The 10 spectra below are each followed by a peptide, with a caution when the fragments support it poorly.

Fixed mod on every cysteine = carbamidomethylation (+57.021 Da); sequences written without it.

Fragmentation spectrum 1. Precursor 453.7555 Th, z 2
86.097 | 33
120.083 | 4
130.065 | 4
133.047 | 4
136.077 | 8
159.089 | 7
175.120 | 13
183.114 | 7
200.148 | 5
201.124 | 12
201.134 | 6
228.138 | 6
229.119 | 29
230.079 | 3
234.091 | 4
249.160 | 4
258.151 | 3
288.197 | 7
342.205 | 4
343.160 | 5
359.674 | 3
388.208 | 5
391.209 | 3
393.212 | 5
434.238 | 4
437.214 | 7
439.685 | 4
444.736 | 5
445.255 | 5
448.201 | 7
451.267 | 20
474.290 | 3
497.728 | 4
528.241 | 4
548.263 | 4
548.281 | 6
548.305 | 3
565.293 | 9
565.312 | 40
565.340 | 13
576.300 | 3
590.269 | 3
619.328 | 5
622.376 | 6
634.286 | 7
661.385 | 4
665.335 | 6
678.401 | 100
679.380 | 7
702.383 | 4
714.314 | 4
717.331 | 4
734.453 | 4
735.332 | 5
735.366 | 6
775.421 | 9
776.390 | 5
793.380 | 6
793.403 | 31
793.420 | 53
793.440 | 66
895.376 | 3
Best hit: IDLNYLR [85%]
Modified residues: none; Elemental formula: C41H67N11O12; Error: -0.7 ppm; Bond coverage: 5 of 6; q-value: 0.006
Labelled peaks: y1+ at 175.12, y3+ at 451.27, y4+ at 565.31, y5+ at 678.40, y6+ at 793.42, b2+ at 229.12, b3+ at 342.21, y3-NH3+ at 434.24, y4-NH3+ at 548.28, y6-H2O+ at 775.42, y6-NH3+ at 776.39, y6-H2O++ at 388.21, a2+ at 201.12, internal-DLN at 343.16, imm(L/I) at 86.10, imm(Y) at 136.08

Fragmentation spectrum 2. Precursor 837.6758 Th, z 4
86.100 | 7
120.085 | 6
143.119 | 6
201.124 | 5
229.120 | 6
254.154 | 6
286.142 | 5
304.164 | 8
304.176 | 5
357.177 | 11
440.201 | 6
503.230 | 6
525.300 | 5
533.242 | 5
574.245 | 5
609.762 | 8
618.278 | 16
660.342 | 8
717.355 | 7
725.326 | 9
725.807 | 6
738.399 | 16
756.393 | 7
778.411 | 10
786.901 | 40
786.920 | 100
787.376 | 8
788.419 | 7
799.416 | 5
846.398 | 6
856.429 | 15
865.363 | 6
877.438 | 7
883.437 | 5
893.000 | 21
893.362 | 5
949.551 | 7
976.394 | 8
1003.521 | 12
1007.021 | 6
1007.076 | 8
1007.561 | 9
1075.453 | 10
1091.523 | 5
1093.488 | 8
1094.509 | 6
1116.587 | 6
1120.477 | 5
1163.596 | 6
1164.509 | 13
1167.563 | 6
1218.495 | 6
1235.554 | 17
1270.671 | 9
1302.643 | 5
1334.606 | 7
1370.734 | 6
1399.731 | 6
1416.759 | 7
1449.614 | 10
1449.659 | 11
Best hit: no reliable match

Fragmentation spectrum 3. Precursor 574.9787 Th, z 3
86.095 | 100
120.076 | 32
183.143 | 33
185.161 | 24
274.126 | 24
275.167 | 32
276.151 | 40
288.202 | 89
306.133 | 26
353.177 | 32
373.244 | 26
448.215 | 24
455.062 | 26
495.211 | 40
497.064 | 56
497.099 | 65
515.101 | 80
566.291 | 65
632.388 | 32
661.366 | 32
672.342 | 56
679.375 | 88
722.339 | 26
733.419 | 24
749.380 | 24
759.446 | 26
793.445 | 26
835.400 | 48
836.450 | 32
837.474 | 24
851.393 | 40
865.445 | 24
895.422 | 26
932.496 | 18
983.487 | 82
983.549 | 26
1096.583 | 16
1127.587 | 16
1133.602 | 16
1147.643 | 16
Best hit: unassigned

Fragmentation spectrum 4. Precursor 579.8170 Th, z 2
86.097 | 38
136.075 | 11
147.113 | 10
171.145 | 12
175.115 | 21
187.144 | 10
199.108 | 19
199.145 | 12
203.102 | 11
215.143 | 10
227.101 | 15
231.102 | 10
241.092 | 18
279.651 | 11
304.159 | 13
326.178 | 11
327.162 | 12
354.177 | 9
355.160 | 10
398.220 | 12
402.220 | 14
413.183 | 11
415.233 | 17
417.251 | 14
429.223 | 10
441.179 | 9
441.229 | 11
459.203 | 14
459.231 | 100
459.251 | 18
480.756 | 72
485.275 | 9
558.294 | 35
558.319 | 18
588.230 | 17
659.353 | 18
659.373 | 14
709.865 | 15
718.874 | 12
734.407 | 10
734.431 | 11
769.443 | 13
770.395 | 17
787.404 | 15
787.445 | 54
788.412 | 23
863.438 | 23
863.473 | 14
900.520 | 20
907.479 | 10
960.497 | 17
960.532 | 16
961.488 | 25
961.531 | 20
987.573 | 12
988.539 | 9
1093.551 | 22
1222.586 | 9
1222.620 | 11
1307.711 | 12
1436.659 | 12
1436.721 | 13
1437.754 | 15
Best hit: VVPEGIRM[+15.9949]NK [55%]
Labelled peaks: y1+ at 147.11, y6+ at 734.41, y7+ at 863.44, y8+ at 960.50, y8++ at 480.76, b2+ at 199.15, b7-NH3+ at 734.43, b8-NH3++ at 441.23, imm(L/I) at 86.10

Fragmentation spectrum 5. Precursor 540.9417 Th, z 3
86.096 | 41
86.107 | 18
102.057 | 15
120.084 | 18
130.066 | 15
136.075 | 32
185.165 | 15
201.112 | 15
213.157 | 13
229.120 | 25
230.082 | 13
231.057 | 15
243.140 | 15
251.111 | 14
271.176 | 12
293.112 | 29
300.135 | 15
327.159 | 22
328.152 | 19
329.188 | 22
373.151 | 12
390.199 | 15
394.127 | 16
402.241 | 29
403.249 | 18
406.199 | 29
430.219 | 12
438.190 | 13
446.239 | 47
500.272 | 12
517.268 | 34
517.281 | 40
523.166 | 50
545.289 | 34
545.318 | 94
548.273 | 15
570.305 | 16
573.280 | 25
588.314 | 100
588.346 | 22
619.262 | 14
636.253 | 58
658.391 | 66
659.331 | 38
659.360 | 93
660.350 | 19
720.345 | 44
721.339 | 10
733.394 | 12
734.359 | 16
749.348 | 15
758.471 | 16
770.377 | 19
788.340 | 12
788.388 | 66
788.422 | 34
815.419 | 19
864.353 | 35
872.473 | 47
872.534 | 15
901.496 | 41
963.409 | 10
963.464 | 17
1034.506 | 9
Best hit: VEWSAFLEAADNLR [90%]
Modified residues: none; Elemental formula: C73H109N19O23; Error: +5.5 ppm; Bond coverage: 8 of 13
Labelled peaks: y3+ at 402.24, y4+ at 517.27, y5+ at 588.31, y6+ at 659.36, y7+ at 788.39, y8+ at 901.50, b2+ at 229.12, b5+ at 573.28, b6+ at 720.35, y2-NH3+ at 271.18, y5-H2O+ at 570.31, y7-H2O+ at 770.38, b7-H2O+ at 815.42, imm(L/I) at 86.10, imm(E) at 102.06, imm(F) at 120.08

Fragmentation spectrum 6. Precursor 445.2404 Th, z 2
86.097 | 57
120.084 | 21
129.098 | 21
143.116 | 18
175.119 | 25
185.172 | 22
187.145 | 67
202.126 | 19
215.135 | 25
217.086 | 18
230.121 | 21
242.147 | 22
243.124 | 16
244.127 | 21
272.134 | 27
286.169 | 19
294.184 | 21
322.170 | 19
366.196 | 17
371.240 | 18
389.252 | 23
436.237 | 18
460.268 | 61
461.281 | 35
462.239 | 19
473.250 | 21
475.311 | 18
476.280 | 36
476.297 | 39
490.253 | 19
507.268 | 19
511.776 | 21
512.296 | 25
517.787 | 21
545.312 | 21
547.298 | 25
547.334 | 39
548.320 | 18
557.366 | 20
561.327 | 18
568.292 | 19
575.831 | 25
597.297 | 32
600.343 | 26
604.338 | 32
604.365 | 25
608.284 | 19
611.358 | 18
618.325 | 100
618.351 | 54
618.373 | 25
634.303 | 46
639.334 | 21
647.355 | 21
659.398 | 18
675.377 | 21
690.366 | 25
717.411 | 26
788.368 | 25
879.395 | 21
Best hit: unidentified

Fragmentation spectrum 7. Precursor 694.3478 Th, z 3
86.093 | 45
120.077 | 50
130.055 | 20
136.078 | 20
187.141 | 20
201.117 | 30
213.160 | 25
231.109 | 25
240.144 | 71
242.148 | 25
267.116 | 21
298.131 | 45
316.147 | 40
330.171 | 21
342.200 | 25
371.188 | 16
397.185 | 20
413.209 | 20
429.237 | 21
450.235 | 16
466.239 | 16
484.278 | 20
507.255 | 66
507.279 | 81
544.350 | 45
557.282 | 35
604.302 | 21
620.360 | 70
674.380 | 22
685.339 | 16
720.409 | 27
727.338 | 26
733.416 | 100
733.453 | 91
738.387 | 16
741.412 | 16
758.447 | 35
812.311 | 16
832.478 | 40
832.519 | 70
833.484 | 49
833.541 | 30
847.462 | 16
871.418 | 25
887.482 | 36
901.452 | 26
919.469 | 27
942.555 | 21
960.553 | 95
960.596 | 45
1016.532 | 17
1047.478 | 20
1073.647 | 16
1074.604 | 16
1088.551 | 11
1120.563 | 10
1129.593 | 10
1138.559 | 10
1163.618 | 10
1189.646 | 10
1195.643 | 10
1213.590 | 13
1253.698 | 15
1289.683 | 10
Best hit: LPSSVFASEFEEDVGLLNK [90%]
Modified residues: none; Elemental formula: C94H145N21O32; Error: -7.1 ppm; Bond coverage: 6 of 18; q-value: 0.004
Labelled peaks: y5+ at 544.35, y7+ at 758.45, y8+ at 887.48, y9+ at 1016.53, y10+ at 1163.62, b5+ at 484.28, y7-NH3+ at 741.41

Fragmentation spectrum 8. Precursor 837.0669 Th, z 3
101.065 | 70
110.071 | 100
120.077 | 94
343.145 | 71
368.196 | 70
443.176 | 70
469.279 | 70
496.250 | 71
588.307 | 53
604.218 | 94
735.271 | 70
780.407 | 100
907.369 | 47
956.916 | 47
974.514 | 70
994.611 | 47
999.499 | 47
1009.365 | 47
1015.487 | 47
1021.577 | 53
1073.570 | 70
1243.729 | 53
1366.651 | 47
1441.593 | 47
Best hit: no peptide assigned

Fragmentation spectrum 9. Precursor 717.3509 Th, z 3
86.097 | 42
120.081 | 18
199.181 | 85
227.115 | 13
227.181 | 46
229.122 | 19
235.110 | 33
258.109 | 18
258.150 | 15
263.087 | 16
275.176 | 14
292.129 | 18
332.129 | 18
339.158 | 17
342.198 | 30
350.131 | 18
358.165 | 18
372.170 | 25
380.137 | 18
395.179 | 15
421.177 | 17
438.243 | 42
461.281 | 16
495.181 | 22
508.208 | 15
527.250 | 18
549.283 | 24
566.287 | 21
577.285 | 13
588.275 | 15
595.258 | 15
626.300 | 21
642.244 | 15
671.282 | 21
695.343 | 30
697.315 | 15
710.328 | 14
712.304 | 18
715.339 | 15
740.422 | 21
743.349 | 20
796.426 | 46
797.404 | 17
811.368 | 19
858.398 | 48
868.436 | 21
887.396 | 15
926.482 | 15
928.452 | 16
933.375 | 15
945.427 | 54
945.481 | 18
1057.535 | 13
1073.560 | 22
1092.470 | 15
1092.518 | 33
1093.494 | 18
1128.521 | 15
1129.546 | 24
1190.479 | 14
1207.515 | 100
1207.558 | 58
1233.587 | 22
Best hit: no confident match

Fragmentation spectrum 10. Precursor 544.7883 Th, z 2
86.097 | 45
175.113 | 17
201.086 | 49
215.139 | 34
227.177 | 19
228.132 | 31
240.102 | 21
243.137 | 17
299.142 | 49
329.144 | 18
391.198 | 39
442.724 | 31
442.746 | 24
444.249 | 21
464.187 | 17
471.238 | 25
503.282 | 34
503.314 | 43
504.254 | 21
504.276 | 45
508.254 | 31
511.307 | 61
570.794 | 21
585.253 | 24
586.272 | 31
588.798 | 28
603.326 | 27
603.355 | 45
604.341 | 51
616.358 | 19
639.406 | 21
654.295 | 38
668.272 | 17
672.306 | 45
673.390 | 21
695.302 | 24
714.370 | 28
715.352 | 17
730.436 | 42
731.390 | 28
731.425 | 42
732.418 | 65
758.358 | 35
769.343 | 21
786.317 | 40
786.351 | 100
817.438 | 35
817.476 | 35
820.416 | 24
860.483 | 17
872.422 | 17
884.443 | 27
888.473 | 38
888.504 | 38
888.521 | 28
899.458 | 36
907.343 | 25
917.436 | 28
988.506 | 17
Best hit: no confident match

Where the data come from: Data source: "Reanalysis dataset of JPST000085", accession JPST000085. This one is from Homo sapiens. Deep single-shot proteome profiling of a human induced pluripotent stem cell line using a two-meter monolithic silica C18 capillary column without prefractionation. There are no experimental groups; runs appear to be repeated analyses of three samples. For digestion, trypsin was used. MS instrument: TripleTOF 5600.